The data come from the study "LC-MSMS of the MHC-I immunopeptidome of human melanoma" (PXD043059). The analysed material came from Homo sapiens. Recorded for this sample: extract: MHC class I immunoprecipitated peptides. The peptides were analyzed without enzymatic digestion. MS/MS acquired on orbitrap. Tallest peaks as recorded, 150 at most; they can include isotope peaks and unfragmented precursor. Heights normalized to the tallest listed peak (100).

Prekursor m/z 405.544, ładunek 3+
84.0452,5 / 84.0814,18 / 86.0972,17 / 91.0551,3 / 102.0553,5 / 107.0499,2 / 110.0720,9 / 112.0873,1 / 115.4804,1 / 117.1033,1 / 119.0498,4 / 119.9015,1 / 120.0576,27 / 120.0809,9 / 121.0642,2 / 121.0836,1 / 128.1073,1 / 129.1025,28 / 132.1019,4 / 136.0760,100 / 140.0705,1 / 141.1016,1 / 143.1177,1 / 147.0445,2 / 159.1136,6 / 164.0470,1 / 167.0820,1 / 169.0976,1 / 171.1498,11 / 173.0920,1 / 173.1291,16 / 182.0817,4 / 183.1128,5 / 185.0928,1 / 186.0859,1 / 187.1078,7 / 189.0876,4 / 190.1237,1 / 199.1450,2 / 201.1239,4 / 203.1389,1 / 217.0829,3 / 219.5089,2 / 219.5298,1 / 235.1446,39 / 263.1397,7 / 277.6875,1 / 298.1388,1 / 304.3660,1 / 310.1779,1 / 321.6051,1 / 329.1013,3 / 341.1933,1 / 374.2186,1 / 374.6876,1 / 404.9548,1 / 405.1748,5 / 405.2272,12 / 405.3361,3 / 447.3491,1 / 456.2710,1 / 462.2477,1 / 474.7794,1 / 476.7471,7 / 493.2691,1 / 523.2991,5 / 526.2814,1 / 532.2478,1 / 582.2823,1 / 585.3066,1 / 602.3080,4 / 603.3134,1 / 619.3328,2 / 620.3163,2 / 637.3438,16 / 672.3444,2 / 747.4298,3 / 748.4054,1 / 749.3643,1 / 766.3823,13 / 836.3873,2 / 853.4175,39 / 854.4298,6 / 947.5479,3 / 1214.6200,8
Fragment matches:
- imm. Y, 136.0760
- y7+, 853.4175
- a2+, 235.1446
- imm. K-NH3, 84.0814
- y5+, 637.3438
- y6+, 766.3823
- internal-VV-CO, 171.1498
- prec+, 1214.6200
- y8++, 476.7471
- b2+, 263.1397
- internal-VS, 187.1078
- internal-VS-CO, 159.1136
- imm. E, 102.0553
- imm. E-H2O, 84.0452
- y4+, 523.2991
- internal-SE-CO, 189.0876
- y1+, 182.0817
- internal-SE, 217.0829
- internal-VV, 199.1450
- y7-NH3+, 836.3873
- y5-NH3+, 620.3163
- internal-VS-H2O, 169.0976
- internal-NGRK, 456.2710
- y2+, 310.1779
- y9++, 526.2814
- y6-NH3+, 749.3643
- imm. R-NH3, 112.0873
- y6-H2O++, 374.6876
What it could be:
1) YVVSENGRKY (confident, 99%)
Mods: none
Chemical formula: C54H83N15O17
Calculated mass: 1213.6091 Da
Bonds covered: 8 of 9
Source protein: Echinoderm microtubule-associated protein-like 4 (EML4, Q9HC35)
Position in protein: 702-711
Species: Homo sapiens
Neutral mass: 1213.610 Da
Order not fixed by the main ion series: G7-R8